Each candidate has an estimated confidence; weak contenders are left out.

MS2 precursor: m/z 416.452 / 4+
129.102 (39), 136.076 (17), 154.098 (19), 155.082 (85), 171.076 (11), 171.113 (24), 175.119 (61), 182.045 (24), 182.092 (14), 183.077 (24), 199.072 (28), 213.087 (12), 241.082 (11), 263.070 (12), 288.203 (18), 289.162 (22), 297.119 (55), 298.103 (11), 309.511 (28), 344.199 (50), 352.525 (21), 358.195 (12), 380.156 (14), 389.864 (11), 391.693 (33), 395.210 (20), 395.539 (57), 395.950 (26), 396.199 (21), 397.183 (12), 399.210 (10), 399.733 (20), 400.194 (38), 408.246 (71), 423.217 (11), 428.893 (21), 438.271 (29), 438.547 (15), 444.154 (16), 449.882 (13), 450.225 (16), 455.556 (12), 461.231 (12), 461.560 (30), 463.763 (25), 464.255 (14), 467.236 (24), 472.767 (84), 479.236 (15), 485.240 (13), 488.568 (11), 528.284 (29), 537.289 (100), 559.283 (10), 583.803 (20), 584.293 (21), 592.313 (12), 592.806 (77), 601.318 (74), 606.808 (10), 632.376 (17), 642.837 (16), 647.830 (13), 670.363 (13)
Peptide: QADM(+15.99)QEEKNRIER, very strong
Formula: C65H111N23O26S; Explained intensity: 46%; Backbone bonds with an ion: 8 of 12; Protein match: Puromycin-sensitive aminopeptidase (NPEPPS, P55786); Species: Homo sapiens
Annotated peaks: {"175.119": "y1", "182.092": "b2-H2O", "183.077": "b2-NH3", "263.070": "int DM(+15.99)", "297.119": "b3-H2O", "298.103": "b3-NH3", "344.199": "y5++", "399.733": "y6-NH3++", "408.246": "y6++", "444.154": "b4-H2O", "450.225": "y10+++", "463.763": "y7-H2O++", "464.255": "y7-NH3++", "472.767": "y7++", "488.568": "y11+++", "528.284": "y8-H2O++", "537.289": "y8++", "592.313": "y9-H2O++", "592.806": "y9-NH3++", "601.318": "y9++", "670.363": "y5-NH3"}

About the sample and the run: Species: Homo sapiens. The sample: clinical group: histologically normal; time: fetal; material: ovary; extract: basic reversed-phase peptide fractionation; method: basic reversed-phase fractionation, LTQ Orbitrap Elite; fraction: 05. Proteins were subjected to digestion with trypsin. Fragmented using HCD.